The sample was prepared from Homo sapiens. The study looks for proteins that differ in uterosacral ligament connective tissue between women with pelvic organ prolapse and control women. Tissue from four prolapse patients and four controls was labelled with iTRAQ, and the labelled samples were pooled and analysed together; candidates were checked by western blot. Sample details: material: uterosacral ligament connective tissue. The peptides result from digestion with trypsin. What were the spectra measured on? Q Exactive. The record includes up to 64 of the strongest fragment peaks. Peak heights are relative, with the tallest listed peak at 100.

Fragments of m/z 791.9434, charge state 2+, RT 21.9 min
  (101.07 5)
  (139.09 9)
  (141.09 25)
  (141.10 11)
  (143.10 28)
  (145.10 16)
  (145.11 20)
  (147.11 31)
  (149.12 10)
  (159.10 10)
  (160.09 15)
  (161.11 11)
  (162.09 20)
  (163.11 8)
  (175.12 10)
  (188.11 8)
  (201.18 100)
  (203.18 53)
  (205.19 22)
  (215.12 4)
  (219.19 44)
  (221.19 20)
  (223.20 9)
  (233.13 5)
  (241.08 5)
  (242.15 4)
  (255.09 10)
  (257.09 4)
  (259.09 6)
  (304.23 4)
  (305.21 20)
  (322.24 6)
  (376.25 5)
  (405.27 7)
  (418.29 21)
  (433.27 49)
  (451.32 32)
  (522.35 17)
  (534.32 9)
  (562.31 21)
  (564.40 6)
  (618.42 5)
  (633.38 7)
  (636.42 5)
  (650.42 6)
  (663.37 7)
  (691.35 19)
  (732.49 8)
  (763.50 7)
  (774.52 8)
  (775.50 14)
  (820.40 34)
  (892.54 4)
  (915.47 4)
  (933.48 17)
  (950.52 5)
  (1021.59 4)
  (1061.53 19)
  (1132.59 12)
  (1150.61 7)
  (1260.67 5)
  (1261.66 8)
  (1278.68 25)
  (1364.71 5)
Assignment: [iTRAQ8plex]-QEEELQAK[iTRAQ8plex]
Estimated confidence: 99%
Modified residues: an iTRAQ 8-plex tag on the N-terminus and an iTRAQ 8-plex tag on K8
Elemental formula: C54[13C]14H115N17[15N]2O23
Calculated mass: 1581.8824 Da
Mass error: -6.4 ppm
Explained intensity: 32%
Cleavages seen: 7 of 7
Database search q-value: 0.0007
From protein: Myosin-10 (MYH10, P35580)
Species: Homo sapiens
Precursor neutral mass: 1581.872 Da
Order taken from the database: none
Fragment ions: 101.07 = Imm-Q | 305.21 = tag ion | 405.27 = a1 | 433.27 = b1 | 451.32 = y1 | 522.35 = y2 | 534.32 = a2 | 562.31 = b2 | 633.38 = y3-NH3 | 650.42 = y3 | 663.37 = a3 | 691.35 = b3 | 763.50 = y4 | 820.40 = b4 | 892.54 = y5 | 915.47 = b5-H2O | 933.48 = b5 | 1021.59 = y6 | 1061.53 = b6 | 1132.59 = b7 | 1150.61 = y7